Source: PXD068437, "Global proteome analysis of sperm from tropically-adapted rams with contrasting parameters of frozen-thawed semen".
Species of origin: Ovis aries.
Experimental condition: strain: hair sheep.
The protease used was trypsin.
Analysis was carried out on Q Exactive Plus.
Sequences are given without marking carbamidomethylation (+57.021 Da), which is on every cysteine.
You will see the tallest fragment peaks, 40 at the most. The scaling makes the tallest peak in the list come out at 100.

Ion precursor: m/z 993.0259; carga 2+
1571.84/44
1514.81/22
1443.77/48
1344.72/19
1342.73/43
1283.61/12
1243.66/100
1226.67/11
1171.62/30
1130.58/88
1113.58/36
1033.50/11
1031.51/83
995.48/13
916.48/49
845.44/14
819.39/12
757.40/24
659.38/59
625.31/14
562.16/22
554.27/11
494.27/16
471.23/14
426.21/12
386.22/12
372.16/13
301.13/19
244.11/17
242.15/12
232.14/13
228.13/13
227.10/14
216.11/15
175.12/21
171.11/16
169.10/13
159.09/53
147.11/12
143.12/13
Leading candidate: AVGWGATVLVDAADTVVQGR (prob. 99%)
Modified residues: none
Calculated monoisotopic mass: 1984.0378 Da
Bonds covered: 14 of 19
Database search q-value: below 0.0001
Order not shown by the fragments: A1-V2, A13-D14, T15-Q18
Peak annotations: 143.12 -> a2, 159.09 -> imm. W, 171.11 -> b2, 175.12 -> y1, 216.11 -> int(GW-28), 228.13 -> b3, 232.14 -> y2, 244.11 -> int(GW), 301.13 -> int(GWG), 372.16 -> int(GWGA), 471.23 -> b5, 625.31 -> b7-18, 659.38 -> y6, 845.44 -> y8, 916.48 -> y9, 1031.51 -> y10, 1130.58 -> y11, 1243.66 -> y12, 1342.73 -> y13, 1443.77 -> y14, 1514.81 -> y15, 1571.84 -> y16